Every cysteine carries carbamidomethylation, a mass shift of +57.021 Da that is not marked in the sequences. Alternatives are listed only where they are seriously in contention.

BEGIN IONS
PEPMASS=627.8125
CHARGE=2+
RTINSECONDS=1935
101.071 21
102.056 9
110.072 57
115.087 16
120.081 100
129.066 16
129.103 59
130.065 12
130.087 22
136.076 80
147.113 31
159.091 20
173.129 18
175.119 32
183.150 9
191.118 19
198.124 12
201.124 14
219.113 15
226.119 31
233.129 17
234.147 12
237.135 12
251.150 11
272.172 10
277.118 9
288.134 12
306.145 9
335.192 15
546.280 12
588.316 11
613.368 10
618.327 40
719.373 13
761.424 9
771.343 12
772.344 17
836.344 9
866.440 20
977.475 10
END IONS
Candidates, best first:
#1 YPQFTPWTSK, 99%
Calculated monoisotopic mass: 1253.6081 Da | Mass error: +1.9 ppm | Bonds covered: 7 of 9 | Measured neutral mass: 1253.610 Da | Order taken from the database: P2-Q3, P6-W7
Peak identities: 101.071 [immonium Q] | 120.081 [immonium F] | 129.103 [y1-H2O+] | 130.087 [y1-NH3+] | 136.076 [immonium Y] | 147.113 [y1+] | 159.091 [immonium W] | 198.124 [int PQ-CO] | 226.119 [int PQ] | 233.129 [a2+] | 234.147 [y2+] | 288.134 [int WT] | 335.192 [y3+] | 546.280 [y9++] | 618.327 [y5+] | 719.373 [y6+] | 866.440 [y7+] | 977.475 [y8-NH3+]

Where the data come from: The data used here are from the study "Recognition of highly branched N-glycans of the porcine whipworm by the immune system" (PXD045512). The biological material was derived from Trichuris suis. The peptides result from digestion with trypsin. Tandem mass spectra were obtained on Q Exactive.